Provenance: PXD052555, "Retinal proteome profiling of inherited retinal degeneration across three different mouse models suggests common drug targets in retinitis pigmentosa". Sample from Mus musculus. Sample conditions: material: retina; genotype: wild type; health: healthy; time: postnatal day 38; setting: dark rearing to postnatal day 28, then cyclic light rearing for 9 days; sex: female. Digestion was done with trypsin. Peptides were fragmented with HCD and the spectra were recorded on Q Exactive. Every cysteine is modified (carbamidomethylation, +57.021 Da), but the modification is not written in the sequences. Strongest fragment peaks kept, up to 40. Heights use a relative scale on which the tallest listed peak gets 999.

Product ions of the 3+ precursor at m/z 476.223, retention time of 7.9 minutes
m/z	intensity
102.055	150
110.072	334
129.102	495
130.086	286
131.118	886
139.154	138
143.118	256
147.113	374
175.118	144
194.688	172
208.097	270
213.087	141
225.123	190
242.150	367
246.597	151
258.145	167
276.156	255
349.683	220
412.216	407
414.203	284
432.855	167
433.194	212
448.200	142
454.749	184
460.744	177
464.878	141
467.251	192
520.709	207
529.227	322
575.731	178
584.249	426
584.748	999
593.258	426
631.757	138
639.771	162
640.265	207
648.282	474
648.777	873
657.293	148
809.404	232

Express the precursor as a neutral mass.
1425.647 Da, i.e. (m/z − 1.00728) × 3.

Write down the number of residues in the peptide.
11 residues in total.

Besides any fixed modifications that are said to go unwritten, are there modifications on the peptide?
No, there is none to report.

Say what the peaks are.
147.113 (y1) | 276.156 (y2) | 349.683 (y5++) | 414.203 (y6++) | 529.227 (y8++) | 593.258 (y9++) | 657.293 (y10++) | 242.150 (b2) | 129.102 (y1-H2O) | 130.086 (y1-NH3) | 258.145 (y2-H2O) | 584.249 (y9-H2O++) | 584.748 (y9-NH3++) | 648.282 (y10-H2O++) | 648.777 (y10-NH3++) | 225.123 (b2-NH3) | 102.055 (imm. E) | 110.072 (imm. H)

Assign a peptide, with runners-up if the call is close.
LQQDDEHREEK
How sure: 99%

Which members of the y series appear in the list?
y1, y2, y5, y6, y8, y9 and y10.

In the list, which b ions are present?
b2.

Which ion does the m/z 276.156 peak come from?
That peak, m/z 276.156, is y2: the last 2 residues (EK), charge 1+.